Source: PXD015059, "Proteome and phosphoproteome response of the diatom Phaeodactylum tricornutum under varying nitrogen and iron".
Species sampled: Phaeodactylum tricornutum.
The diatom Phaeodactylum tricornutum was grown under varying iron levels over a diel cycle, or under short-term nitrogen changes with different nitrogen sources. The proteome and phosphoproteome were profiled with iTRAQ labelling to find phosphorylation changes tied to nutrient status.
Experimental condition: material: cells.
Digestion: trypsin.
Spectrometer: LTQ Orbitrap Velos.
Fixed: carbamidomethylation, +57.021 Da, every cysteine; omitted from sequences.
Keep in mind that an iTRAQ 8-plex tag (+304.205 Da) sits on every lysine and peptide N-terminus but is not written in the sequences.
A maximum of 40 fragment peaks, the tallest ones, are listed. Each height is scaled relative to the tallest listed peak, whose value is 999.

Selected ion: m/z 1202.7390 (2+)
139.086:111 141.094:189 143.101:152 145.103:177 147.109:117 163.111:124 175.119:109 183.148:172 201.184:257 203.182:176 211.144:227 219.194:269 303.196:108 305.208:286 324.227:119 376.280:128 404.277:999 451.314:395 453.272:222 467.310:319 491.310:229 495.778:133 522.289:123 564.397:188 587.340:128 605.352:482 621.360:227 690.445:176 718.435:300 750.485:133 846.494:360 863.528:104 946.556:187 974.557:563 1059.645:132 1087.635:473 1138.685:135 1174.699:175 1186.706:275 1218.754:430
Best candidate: VSNLQQLVP[Oxidation]LLESVIK
Certainty: likely
Other candidates: none
Measured neutral mass: 2403.463 Da
Peak labels: 305.208 (intact tag); 376.280 (a1); 404.277 (b1); 451.314 (y1); 491.310 (b2); 564.397 (y2); 587.340 (b3-H2O); 605.352 (b3); 690.445 (a4); 718.435 (b4); 846.494 (b5); 946.556 (a6); 974.557 (b6); 1059.645 (a7); 1087.635 (b7); 1186.706 (b8); 1218.754 (y8)